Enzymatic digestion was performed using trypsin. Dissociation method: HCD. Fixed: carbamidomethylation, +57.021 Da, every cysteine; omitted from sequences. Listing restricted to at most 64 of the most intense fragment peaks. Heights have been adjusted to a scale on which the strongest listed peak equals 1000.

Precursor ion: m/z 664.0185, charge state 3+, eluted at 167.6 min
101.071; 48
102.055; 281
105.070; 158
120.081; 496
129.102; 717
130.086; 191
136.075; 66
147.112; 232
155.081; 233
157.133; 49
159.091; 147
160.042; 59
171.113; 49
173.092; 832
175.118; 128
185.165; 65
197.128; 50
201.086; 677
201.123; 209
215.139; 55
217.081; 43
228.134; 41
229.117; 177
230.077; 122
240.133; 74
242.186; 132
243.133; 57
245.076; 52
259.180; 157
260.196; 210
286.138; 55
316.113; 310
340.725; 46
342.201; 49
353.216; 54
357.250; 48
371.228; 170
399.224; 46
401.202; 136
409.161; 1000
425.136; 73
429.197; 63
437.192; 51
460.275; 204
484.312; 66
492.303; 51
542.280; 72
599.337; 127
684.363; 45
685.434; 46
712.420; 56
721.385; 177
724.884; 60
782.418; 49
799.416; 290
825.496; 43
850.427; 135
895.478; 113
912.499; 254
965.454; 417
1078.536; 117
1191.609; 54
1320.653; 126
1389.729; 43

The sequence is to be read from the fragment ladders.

The 3+ precursor ion, m/z 664.0185, has neutral mass 1989.034 Da.

Reading the y ions from the C-terminus, with water plus a proton (19.018) as the start:
y1 147.112: +128.094 = K
y2 260.196: +113.084 = L/I
y4 460.275: +200.079 = a gap consistent with A + E
y6 721.385: +261.110 = a gap consistent with F + N
y7 850.427: +129.042 = E
y8 965.454: +115.027 = D
y9 1078.536: +113.082 = L/I
y11 1320.653: +242.117 = a gap consistent with E + L/I, or N + Q
Delta (MH+ - last y): 669.39 = a gap of unknown composition

We read the b series from the N-terminus, starting from a proton (1.007):
b2 201.086: +200.079 = a gap consistent with A + E
b3 316.113: +115.027 = D
b4 429.197: +113.084 = L/I
b5 542.280: +113.083 = L/I
b7 799.416: +257.136 = a gap consistent with A + W, or E + K, or R + T
b8 912.499: +113.083 = L/I

Given the precursor mass, the b ion at 542.280 and the y ion at 1320.653 break bonds that are 128.12 apart: K
Given the precursor mass, the b ion at 799.416 and the y ion at 1320.653 break bonds that are 129.02 apart: E

Partial sequence: [gap 200.079]DLLKELLDE[gap 261.110][gap 200.079]LK. Read L as L or I.

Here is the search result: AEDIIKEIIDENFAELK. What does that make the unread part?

The gap of 200.079 is AE, calculated 200.080.
The gap of 261.110 is NF, calculated 261.111.
The gap of 200.079 is AE, calculated 200.080.
Calculated mass 1989.031 Da; observed 1989.034 Da.

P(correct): 0.99
Fragment matches: 102.055 -> immonium E, 120.081 -> immonium F, 129.102 -> y1-H2O, 130.086 -> y1-NH3, 147.112 -> y1, 173.092 -> a2, 201.086 -> b2, 201.123 -> internal-DI-CO, 215.139 -> internal-EI-CO, 217.081 -> internal-ED-CO, 229.117 -> internal-DI, 242.186 -> y2-H2O, 243.133 -> internal-EI, 245.076 -> internal-ED, 260.196 -> y2, 316.113 -> b3, 342.201 -> internal-DII, 371.228 -> y3-H2O, 401.202 -> a4, 429.197 -> b4, 460.275 -> y4, 484.312 -> internal-IIKE, 542.280 -> b5, 721.385 -> y6, 724.884 -> y12^2, 799.416 -> b7, 850.427 -> y7, 895.478 -> y15^2, 912.499 -> b8, 965.454 -> y8, 1078.536 -> y9, 1320.653 -> y11